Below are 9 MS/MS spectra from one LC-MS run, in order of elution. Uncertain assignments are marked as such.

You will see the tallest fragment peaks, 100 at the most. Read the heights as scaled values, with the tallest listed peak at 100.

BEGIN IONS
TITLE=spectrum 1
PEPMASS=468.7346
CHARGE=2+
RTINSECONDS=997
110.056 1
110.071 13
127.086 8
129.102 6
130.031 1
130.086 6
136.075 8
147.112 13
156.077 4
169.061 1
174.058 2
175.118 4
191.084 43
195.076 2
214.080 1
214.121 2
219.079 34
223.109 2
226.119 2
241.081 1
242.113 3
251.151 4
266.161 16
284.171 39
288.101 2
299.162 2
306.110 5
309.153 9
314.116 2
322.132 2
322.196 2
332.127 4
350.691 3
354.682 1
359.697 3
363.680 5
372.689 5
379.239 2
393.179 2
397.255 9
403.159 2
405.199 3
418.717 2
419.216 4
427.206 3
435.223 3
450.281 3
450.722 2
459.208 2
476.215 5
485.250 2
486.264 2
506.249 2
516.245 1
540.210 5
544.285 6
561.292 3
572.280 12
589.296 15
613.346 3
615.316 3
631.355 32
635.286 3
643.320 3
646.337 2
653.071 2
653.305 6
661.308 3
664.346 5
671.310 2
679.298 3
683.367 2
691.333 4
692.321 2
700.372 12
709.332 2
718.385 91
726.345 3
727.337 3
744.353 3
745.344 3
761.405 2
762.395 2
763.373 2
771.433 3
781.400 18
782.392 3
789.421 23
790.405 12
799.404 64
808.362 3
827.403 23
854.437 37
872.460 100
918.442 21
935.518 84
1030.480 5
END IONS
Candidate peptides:
1) M[Oxidation]ASYAIHK: confident, 99%
Calculated mass: 935.4535 Da
Peak labels: 110.071 H immonium | 129.102 y1-H2O | 130.086 y1-NH3 | 136.075 Y immonium | 147.112 y1 | 191.084 a2 | 219.079 b2 | 242.113 b3-CH4SO | 266.161 y2-H2O | 284.171 y2 | 288.101 b3-H2O | 306.110 b3 | 350.691 y6-H2O 2+ | 359.697 y6 2+ | 397.255 y3 | 435.223 internal SYAI | 450.281 y4-H2O | 476.215 b5-CH4SO | 485.250 internal YAIH | 540.210 b5 | 589.296 b6-CH4SO | 631.355 y5 | 635.286 b6-H2O | 700.372 y6-H2O | 718.385 y6 | 789.421 y7

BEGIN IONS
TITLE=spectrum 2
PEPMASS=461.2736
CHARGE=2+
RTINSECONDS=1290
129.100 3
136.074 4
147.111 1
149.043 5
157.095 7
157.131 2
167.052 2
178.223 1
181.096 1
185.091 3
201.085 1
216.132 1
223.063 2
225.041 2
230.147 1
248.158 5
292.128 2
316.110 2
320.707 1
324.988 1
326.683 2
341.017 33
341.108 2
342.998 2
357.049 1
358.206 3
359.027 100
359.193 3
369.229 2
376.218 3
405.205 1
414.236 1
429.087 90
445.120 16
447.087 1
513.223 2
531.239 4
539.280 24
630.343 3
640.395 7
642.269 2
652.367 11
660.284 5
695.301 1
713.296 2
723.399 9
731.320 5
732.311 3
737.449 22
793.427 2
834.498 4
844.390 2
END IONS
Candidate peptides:
1) SPPPPVLSK: probable, 90%
Calculated mass: 920.5331 Da
Peak labels: 129.100 y1-H2O | 147.111 y1 | 157.095 a2 | 185.091 b2 | 216.132 y2-H2O | 320.707 y6 2+ | 369.229 y7 2+ | 640.395 y6 | 737.449 y7 | 834.498 y8
Probably co-isolated: SKDEAEALYQTK, 3+, precursor 461.56. Ions: 248.158 y2 | 376.218 y3 | 531.239 b5 | 539.280 y4 | 723.399 y6

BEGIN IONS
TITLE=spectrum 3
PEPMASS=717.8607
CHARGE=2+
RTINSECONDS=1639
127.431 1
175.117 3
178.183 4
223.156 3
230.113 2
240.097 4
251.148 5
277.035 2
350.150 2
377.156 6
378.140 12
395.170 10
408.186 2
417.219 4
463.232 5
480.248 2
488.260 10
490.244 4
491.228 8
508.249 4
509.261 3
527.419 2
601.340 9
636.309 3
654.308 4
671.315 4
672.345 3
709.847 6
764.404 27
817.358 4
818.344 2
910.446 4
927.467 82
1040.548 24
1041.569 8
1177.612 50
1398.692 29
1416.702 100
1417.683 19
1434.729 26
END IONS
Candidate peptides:
1) QEHIYYIAGANR: confident, 99%
Calculated mass: 1433.7052 Da
Peak labels: 175.117 y1 | 223.156 internal HI-CO | 230.113 a2 | 240.097 b2-H2O | 251.148 internal HI | 377.156 b3-H2O | 378.140 b3-NH3 | 395.170 b3 | 417.219 y4 | 488.260 y5 | 490.244 b4-H2O | 491.228 b4-NH3 | 508.249 b4 | 601.340 y6 | 671.315 b5 | 764.404 y7 | 817.358 b6-NH3 | 910.446 y8-NH3 | 927.467 y8 | 1040.548 y9 | 1177.612 y10

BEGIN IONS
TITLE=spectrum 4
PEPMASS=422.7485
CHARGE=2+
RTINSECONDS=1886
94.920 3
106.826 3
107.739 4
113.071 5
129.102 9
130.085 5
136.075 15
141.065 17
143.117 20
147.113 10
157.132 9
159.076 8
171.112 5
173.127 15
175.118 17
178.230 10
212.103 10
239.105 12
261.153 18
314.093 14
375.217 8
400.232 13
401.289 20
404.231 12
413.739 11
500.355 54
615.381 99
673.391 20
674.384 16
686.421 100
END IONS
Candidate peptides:
1) GTADVLLR: confident, 99%
Calculated mass: 843.4814 Da
Peak labels: 141.065 b2-H2O | 159.076 b2 | 175.118 y1 | 212.103 b3-H2O | 401.289 y3 | 413.739 precursor-H2O 2+ | 500.355 y4 | 615.381 y5 | 686.421 y6

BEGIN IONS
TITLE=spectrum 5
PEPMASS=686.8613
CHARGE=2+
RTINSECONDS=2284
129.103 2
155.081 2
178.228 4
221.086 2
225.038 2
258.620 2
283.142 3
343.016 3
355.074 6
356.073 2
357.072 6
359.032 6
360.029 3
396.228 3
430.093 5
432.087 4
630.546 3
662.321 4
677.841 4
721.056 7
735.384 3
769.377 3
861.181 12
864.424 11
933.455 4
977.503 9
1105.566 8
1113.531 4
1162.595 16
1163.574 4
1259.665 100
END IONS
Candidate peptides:
1) IPGGAIEESC[Carbamidomethyl]VLK: confident, 99%
Calculated mass: 1371.7068 Da
Peak labels: 129.103 y1-H2O | 283.142 internal PGGA | 396.228 b5 | 735.384 y6 | 864.424 y7 | 977.503 y8 | 1105.566 y10 | 1113.531 b11 | 1162.595 y11 | 1259.665 y12

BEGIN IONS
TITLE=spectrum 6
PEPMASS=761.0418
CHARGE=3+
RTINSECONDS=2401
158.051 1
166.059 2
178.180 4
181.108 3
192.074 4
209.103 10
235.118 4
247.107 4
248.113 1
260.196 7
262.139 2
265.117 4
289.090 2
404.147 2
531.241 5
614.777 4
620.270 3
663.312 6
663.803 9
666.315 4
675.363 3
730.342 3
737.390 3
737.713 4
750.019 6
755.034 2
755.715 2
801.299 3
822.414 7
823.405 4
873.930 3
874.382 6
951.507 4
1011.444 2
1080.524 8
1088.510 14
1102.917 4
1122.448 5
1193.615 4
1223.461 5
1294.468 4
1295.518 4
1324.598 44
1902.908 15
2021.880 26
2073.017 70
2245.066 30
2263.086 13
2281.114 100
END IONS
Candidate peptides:
1) AHGIGVHSAEEIEEFGKDDLK: probable, 90%
Calculated mass: 2280.1022 Da
Peak labels: 181.108 a2 | 209.103 b2 | 248.113 b3-H2O | 260.196 y2 | 675.363 y6 | 730.342 b14 2+ | 755.034 precursor-H2O 3+ | 1011.444 b19 2+ | 1080.524 y9 | 1088.510 b11 | 1193.615 y10 | 1902.908 y17 | 2021.880 b19 | 2073.017 y19 | 2281.114 precursor

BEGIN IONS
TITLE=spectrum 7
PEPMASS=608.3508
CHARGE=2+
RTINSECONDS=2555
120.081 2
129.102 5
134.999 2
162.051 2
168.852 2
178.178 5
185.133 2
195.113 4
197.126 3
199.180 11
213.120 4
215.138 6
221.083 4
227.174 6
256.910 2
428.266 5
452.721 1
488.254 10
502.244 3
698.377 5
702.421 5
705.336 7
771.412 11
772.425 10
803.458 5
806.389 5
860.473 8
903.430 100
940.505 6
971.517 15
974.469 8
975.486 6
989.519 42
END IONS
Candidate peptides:
1) LLEGTTLVVDR: probable, 90%
Calculated mass: 1214.6871 Da
Peak labels: 199.180 a2 | 227.174 b2 | 803.458 y7 | 860.473 y8 | 971.517 y9-H2O | 989.519 y9

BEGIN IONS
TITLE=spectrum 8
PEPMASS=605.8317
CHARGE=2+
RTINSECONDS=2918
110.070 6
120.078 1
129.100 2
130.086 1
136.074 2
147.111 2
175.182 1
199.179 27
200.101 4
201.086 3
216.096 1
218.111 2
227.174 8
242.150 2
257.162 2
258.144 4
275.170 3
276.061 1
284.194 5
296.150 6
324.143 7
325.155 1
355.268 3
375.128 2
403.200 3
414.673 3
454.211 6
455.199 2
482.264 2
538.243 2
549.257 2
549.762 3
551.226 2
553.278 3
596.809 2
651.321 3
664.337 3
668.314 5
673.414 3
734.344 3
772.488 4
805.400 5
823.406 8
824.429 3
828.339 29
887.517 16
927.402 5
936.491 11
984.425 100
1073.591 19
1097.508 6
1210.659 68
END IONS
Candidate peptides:
1) HWDVLTAIQK: confident, 99%
Calculated mass: 1209.6506 Da
Peak labels: 110.070 H immonium | 129.100 y1-H2O | 130.086 y1-NH3 | 147.111 y1 | 257.162 y2-H2O | 258.144 y2-NH3 | 275.170 y2 | 296.150 a2 | 324.143 b2 | 403.200 b7-H2O 2+ | 538.243 b4 | 651.321 b5 | 673.414 y6 | 772.488 y7 | 805.400 b7-H2O | 823.406 b7 | 887.517 y8 | 936.491 b8 | 1073.591 y9 | 1210.659 precursor
Probably co-isolated: IIGVC[Carbamidomethyl]DVC[Carbamidomethyl]FK, 2+, precursor 605.80. Ions: 227.174 b2 | 284.194 b3 | 454.211 y3 | 553.278 y4 | 828.339 y6 | 927.402 y7 | 984.425 y8 | 1097.508 y9

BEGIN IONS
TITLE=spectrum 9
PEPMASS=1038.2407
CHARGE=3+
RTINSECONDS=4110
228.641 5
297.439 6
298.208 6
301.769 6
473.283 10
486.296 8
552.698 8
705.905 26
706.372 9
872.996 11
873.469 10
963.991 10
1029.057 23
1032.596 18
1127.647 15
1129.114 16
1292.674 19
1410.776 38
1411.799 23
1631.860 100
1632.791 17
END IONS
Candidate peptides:
1) LLAVEAC[Carbamidomethyl]VSIAQLLPQDDVEHLVLPTLR: possible, 60%
Peak labels: 298.208 b3 | 486.296 y4 | 1029.057 y18 2+ | 1129.114 y20 2+ | 1631.860 y14

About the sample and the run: The sample was taken from Drosophila melanogaster. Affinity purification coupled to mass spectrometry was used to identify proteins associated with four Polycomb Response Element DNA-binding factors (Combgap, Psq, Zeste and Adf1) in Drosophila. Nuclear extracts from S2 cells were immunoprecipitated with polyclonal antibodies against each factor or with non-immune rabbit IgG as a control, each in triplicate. Experimental condition: strain: S2 cells; material: nuclear extract; extract: immunoprecipitation eluate. enzyme=trypsin. Note that the instrument was Orbitrap Fusion Lumos.